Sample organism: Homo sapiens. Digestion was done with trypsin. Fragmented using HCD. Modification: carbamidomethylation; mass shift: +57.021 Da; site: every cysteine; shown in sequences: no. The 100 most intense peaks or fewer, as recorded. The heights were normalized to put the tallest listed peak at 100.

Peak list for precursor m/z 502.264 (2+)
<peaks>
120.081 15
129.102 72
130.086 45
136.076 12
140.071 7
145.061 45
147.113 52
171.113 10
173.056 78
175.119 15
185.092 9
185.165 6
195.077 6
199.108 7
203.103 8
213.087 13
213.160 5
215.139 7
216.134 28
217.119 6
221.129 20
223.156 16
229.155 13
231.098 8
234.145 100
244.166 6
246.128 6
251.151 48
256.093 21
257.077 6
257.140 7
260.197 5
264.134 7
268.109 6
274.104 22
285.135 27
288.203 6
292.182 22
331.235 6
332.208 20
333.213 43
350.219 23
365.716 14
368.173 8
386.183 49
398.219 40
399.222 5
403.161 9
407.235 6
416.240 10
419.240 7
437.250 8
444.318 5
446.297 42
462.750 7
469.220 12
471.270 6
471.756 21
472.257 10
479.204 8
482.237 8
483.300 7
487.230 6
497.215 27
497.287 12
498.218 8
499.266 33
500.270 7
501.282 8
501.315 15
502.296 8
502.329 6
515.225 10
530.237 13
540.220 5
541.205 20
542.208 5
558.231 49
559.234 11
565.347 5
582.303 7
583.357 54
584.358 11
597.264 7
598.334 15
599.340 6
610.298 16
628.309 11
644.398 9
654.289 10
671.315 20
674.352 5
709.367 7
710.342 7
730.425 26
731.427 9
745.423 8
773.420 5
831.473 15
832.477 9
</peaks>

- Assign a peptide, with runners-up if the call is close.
  [Carbamyl]-ETFHLVSK (99%)

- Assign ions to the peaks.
  120.081 is F immonium; 129.102 is y1-H2O; 130.086 is y1-NH3; 145.061 is a1; 147.113 is y1; 173.056 is b1; 185.165 is int. LV-CO; 213.160 is int. LV; 215.139 is y4-NH3²⁺; 216.134 is y2-H2O; 217.119 is y2-NH3; 223.156 is int. HL-CO; 234.145 is y2; 251.151 is int. HL; 256.093 is b2-H2O; 257.140 is int. FH-CO; 274.104 is b2; 285.135 is int. FH; 292.182 is y5²⁺; 333.213 is y3; 350.219 is int. HLV; 365.716 is y6²⁺; 368.173 is int. TFH-H2O; 386.183 is int. TFH; 398.219 is int. FHL; 399.222 is int. FHL+i; 403.161 is b3-H2O; 407.235 is y7-H2O²⁺; 416.240 is y7²⁺; 437.250 is int. HLVS; 446.297 is y4; 497.287 is int. FHLV; 499.266 is int. TFHL; 500.270 is int. TFHL+i; 530.237 is a4; 540.220 is b4-H2O; 558.231 is b4; 559.234 is b4+i; 565.347 is y5-H2O; 583.357 is y5; 584.358 is y5+i; 671.315 is b5; 730.425 is y6; 731.427 is y6+i; 831.473 is y7; 832.477 is y7+i

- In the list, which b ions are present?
  b1, b2, b4 and b5.

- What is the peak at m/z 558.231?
  That's b4 at m/z 558.231, in other words the first 4 residues (ETFH), charge 1+.

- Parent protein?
  AP-3 complex subunit sigma-1 (AP3S1, Q92572), residues 34 to 41.